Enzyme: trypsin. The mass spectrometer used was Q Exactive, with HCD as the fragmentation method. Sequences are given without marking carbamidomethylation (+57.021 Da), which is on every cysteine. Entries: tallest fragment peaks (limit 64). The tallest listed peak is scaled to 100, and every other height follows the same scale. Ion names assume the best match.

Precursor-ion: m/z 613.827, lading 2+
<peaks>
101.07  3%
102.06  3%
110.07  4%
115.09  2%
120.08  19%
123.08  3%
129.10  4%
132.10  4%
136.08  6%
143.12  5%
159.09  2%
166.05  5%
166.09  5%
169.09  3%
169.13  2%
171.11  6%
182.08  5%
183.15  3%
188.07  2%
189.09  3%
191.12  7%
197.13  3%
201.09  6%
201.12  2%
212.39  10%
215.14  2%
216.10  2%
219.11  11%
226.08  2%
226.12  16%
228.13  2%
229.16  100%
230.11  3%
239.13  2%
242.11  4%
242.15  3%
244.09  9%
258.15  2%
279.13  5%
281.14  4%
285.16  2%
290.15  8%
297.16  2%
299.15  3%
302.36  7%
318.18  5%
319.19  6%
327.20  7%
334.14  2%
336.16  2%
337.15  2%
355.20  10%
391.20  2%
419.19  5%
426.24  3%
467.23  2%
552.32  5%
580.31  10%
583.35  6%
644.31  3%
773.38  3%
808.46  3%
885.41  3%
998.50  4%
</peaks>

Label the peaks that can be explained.
ion	m/z
y2	229.16
immonium F	120.08
internal-PQ	226.12
b2	219.11
internal-PQPSGL	580.31
internal-PSGL	355.20
b3	290.15
a2	191.12
y6	583.35
internal-GL	171.11
internal-AE	201.09
internal-GL-CO	143.12
b4	419.19
b10	998.50
internal-PSG	242.11
y1	132.10
b9	885.41
immonium Q	101.07
b6	644.31
y8	808.46
immonium E	102.06
a4	391.20
internal-PQPSG	467.23
internal-SGL	258.15

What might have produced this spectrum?
- AFAEPQPSGLPL (high, 99%)